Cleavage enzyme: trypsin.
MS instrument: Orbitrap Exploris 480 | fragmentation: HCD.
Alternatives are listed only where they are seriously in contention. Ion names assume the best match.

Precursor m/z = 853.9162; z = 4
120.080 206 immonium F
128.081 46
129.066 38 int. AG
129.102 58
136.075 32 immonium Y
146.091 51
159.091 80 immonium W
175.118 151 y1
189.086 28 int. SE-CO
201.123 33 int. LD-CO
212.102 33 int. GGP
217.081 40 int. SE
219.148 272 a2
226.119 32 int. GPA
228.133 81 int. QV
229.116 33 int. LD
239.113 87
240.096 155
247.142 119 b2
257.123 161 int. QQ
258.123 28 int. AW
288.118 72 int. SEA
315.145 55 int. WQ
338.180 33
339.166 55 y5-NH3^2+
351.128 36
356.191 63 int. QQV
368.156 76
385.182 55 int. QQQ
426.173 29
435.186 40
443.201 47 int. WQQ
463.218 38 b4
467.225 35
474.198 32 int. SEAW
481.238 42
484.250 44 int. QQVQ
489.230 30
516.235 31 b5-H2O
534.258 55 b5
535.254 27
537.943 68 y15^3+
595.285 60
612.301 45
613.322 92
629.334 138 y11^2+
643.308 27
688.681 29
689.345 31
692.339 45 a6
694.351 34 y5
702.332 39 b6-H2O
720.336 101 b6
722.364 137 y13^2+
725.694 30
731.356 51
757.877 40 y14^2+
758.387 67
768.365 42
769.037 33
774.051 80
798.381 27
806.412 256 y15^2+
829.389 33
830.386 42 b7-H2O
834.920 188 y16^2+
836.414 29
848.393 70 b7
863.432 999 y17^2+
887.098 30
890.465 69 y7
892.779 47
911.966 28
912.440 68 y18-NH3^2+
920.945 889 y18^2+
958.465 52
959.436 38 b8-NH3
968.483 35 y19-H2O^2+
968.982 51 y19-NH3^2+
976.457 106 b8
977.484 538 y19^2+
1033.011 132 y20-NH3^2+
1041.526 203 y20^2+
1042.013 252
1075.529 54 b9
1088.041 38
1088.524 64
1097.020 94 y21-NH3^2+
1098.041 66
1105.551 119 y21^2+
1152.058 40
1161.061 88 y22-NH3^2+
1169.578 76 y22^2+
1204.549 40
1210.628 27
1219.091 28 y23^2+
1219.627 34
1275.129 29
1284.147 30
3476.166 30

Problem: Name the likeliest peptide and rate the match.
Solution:
1) FVSEAWQQVQQQLDGGPAGEGGPRPVQYVER - secure, 99%

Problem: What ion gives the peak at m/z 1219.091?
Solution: m/z 1219.091: y23^2+, the last 23 residues (VQQQLDGGPAGEGGPRPVQYVER), charge 2+.